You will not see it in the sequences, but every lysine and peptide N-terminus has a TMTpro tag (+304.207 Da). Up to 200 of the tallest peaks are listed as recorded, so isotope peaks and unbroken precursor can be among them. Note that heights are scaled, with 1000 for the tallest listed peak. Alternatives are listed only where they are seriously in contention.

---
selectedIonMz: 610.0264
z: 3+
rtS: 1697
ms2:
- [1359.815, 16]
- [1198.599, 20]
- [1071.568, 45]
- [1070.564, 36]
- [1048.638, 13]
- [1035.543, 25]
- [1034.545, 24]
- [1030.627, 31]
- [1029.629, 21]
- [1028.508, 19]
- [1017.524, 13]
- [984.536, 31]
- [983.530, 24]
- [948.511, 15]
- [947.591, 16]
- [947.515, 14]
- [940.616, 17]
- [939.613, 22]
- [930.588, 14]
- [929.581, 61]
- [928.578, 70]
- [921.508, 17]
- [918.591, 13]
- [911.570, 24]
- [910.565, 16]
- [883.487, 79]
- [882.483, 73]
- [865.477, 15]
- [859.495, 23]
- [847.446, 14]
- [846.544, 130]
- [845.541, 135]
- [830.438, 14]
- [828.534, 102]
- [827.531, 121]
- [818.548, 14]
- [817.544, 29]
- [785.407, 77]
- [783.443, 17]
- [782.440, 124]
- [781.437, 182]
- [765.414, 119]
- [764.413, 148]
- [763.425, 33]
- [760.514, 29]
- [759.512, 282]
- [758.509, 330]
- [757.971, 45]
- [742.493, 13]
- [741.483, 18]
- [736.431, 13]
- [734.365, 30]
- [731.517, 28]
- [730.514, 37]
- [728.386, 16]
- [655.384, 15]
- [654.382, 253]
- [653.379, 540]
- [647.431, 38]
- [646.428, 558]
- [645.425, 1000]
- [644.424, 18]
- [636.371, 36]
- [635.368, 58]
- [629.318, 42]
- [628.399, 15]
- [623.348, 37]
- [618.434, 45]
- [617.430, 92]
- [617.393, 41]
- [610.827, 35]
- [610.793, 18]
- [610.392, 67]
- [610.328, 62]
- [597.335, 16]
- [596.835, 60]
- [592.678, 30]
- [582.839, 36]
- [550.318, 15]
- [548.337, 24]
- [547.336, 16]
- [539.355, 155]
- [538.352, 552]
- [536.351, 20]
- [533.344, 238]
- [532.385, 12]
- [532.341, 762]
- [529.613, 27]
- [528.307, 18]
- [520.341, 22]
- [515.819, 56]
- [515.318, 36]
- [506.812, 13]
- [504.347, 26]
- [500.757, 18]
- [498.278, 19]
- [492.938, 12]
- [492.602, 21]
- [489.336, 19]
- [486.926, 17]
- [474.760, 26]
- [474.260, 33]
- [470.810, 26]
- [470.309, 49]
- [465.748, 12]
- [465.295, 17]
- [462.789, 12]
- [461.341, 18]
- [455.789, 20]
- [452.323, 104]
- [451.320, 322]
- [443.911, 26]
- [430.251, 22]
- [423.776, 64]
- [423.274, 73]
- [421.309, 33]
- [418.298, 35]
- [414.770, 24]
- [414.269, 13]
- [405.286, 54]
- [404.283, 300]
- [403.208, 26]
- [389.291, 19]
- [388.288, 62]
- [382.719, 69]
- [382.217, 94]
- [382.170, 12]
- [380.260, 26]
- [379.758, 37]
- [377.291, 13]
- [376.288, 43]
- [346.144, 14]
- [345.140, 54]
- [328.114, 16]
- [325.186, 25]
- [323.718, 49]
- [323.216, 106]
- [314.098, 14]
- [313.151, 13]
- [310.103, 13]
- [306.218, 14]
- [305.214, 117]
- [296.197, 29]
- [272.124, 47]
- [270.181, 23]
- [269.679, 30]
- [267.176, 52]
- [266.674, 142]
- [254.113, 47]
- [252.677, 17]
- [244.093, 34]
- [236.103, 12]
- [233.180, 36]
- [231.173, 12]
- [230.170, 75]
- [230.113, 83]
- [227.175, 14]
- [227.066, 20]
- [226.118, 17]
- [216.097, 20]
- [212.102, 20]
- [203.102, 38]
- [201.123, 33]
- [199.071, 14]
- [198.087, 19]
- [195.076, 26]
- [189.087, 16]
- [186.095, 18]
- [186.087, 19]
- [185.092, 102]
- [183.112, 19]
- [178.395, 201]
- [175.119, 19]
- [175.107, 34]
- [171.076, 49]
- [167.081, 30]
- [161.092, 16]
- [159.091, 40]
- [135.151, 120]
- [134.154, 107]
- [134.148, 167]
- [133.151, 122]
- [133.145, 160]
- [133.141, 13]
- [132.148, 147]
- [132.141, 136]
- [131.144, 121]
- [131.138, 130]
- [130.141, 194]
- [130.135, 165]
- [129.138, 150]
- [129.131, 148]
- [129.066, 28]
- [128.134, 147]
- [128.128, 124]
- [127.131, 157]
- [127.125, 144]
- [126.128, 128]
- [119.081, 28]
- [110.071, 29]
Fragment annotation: 451.32 y1 +K, 538.35 y2 +S, 269.68 y2++, 653.38 y3 +D, 781.44 y4 +Q, 882.48 y5 +T, 983.53 y6 +T, 1070.56 y7 +S, 404.28 b1 +V, 532.34 b2 +Q, 645.43 b3 +L, 758.51 b4 +L, 845.54 b5 +S, 520.34 y2-H2O, 635.37 y3-H2O, 763.43 y4-H2O, 764.41 y4-NH3, 382.22 y4-H2O++, 515.32 b2-NH3, 628.40 b3-NH3, 741.48 b4-NH3, 827.53 b5-H2O, 928.58 b6-H2O, 1029.63 b7-H2O, 376.29 a1, 504.35 a2, 617.43 a3, 730.51 a4, 817.54 a5, 161.09 int. ST-CO, 171.08 int. ST-H2O, 175.11 int. TT-CO, 183.11 int. LS-H2O, 185.09 int. TT-H2O, 189.09 int. ST, 201.12 int. LS, 203.10 int. TT, 212.10 int. TQ-H2O, 216.10 int. QD-CO, 227.18 int. LL, 230.11 int. TQ, 244.09 int. QD, 345.14 int. TQD, 305.21 whole tag, 126.13 reporter ion, 127.13 reporter ion, 127.13 reporter ion, 128.13 reporter ion, 128.13 reporter ion, 129.13 reporter ion, 129.14 reporter ion, 130.14 reporter ion, 130.14 reporter ion, 131.14 reporter ion, 131.14 reporter ion, 132.14 reporter ion, 132.15 reporter ion, 133.14 reporter ion, 133.15 reporter ion, 133.15 reporter ion, 134.15 reporter ion, 134.15 reporter ion, 135.15 reporter ion, 186.10 int. TT-H2O isotope, 306.22 whole tag isotope, 346.14 int. TQD isotope, 377.29 a1 isotope, 382.72 y4-H2O++ isotope, 405.29 b1 isotope, 452.32 y1 isotope, 533.34 b2 isotope, 539.36 y2 isotope, 618.43 a3 isotope, 636.37 y3-H2O isotope, 646.43 b3 isotope, 647.43 b3 2nd isotope, 654.38 y3 isotope, 655.38 y3 2nd isotope, 731.52 a4 isotope, 742.49 b4-NH3 isotope, 759.51 b4 isotope, 760.51 b4 2nd isotope, 765.41 y4-NH3 isotope, 782.44 y4 isotope, 783.44 y4 2nd isotope, 818.55 a5 isotope, 828.53 b5-H2O isotope, 846.54 b5 isotope, 883.49 y5 isotope, 929.58 b6-H2O isotope, 930.59 b6-H2O 2nd isotope, 1071.57 y7 isotope
Best candidate: VQLLSTTQDSK (high)
Modifications: only the fixed ones
Matched intensity: 77%
Bonds covered: 10 of 10
From protein: U3 small nucleolar RNA-associated protein 16 (BUD21, Q08492)
Residues: 178-188
Measured neutral mass: 1827.057 Da
Residues the ladder does not order: none

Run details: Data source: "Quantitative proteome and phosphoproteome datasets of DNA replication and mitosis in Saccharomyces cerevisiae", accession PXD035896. Species of origin: Saccharomyces cerevisiae. Enzymatic digestion was performed using trypsin. Note that fragmentation was by HCD.